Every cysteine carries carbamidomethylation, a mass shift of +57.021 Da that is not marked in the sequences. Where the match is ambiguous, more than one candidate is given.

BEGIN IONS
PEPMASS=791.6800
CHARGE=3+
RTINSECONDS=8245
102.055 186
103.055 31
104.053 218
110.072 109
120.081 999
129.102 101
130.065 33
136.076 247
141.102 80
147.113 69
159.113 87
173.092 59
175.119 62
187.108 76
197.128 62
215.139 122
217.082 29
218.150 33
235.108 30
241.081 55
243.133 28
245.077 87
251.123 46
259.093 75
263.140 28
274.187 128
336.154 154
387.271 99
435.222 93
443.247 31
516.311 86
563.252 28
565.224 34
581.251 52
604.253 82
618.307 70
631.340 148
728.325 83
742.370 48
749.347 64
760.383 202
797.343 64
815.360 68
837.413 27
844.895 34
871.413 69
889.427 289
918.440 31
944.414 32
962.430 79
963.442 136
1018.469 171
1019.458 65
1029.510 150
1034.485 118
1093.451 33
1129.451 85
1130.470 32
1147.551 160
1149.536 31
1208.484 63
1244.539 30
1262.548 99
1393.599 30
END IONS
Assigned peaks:
- 274.187: y2
- 387.271: y3
- 516.311: y4
- 631.340: y5
- 760.383: y6
- 889.427: y7
- 1018.469: y8
- 1262.548: y10
- 742.370: y6-H2O
- 871.413: y7-H2O
- 1244.539: y10-H2O
- 581.251: b5-NH3
- 728.325: b6-NH3
- 815.360: b7-NH3
- 962.430: b8-NH3
- 1208.484: b10-NH3
- 604.253: b10-H2O++
- 215.139: int(EI-CO)
- 217.082: int(DE-CO)
- 235.108: int(FS)
- 241.081: int(EE-H2O)
- 243.133: int(EI)
- 245.077: int(DE)
- 259.093: int(EE)
- 102.055: imm. E
- 104.053: imm. M
- 120.081: imm. F
Sequences that fit:
  QPDKEFSFMDEEEEDEIRV picked at isotope +1	0.85
Molecular formula: C101H150N24O40S
Calculated mass: 2371.0162 Da
Backbone bonds with an ion: 8 of 18
Protein's organism: Homo sapiens
Neutral mass: 2372.018 Da (M+1 peak)

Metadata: The sample originates from Homo sapiens. Sample conditions: material: cell line. How were the ions fragmented? By HCD.